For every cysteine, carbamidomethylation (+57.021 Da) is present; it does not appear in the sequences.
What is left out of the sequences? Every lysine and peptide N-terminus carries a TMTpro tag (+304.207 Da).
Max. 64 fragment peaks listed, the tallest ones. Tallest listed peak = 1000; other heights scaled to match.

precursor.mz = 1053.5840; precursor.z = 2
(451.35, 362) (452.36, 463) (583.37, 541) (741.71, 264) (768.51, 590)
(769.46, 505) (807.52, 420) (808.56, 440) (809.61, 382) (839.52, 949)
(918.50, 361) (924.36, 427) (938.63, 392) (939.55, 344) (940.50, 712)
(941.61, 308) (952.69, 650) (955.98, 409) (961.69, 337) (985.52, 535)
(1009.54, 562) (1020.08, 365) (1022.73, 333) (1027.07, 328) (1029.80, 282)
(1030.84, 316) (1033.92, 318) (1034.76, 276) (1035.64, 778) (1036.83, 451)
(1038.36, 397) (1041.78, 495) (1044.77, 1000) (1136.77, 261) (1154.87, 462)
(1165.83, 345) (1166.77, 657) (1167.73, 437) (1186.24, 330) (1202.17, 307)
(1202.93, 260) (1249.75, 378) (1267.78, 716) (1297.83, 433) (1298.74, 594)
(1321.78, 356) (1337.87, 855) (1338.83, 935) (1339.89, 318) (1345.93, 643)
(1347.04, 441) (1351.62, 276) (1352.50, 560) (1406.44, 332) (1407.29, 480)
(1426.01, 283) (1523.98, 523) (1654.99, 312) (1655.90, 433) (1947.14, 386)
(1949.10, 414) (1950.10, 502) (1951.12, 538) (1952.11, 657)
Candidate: FMWGNLTLASTEK [99%]
Explained intensity: 41%
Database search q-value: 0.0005
Source protein: Next to BRCA1 gene 1 protein (NBR1, Q14596)
Position in protein: 414-426
Species: Homo sapiens
Fragment ions: 451.35 -> y1; 452.36 -> b1; 583.37 -> b2; 768.51 -> y4; 808.56 -> b4-H2O; 839.52 -> y5; 940.50 -> b5; 941.61 -> b5 isotope; 952.69 -> y6; 1044.77 -> precursor-H2O^2; 1136.77 -> b7-H2O; 1166.77 -> y8; 1167.73 -> y8 isotope; 1249.75 -> b8-H2O; 1267.78 -> b8; 1337.87 -> y10; 1338.83 -> b9; 1339.89 -> b9 isotope; 1426.01 -> b10; 1523.98 -> y11; 1654.99 -> y12; 1655.90 -> b12

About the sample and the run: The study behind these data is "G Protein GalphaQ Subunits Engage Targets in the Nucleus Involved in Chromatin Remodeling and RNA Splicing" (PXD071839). The sample was sourced from Homo sapiens. Sample details: strain: HEK293A; material: cells; extract: streptavidin pulldown of biotinylated proteins; multiplexed conditions: Galphaq(Q209L)-TurboID, Galphaq(wild type)-TurboID, TurboID-CaaX control. Protein digestion was performed with trypsin. The instrument was Orbitrap Fusion, and the fragmentation method was CID. Fragment tolerance: 0.5 m/z.